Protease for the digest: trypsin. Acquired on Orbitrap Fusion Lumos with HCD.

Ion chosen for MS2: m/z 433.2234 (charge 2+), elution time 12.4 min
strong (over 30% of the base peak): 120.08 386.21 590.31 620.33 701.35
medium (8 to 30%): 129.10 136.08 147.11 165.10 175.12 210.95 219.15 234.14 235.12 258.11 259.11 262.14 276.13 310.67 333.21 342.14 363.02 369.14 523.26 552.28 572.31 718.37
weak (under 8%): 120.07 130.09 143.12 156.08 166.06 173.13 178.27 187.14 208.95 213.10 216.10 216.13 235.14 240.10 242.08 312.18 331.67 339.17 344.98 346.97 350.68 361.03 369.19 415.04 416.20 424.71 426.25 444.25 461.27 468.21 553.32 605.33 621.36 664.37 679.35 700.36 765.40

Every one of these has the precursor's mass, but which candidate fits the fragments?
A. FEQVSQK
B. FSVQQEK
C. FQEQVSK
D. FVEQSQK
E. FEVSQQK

C, FQEQVSK.

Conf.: 99%
Fragment matches:
mz,ion
120.08,imm. F
129.10,y1-H2O+
130.09,y1-NH3+
147.11,y1+
216.13,y2-H2O+
234.14,y2+
240.10,internal-QE-H2O
258.11,internal-QE
259.11,b2-NH3+
276.13,b2+
333.21,y3+
350.68,y6-H2O++
424.71,parent-NH3++
444.25,y4-NH3+
461.27,y4+
572.31,y5-H2O+
590.31,y5+
700.36,y6-H2O+
701.35,y6-NH3+
718.37,y6+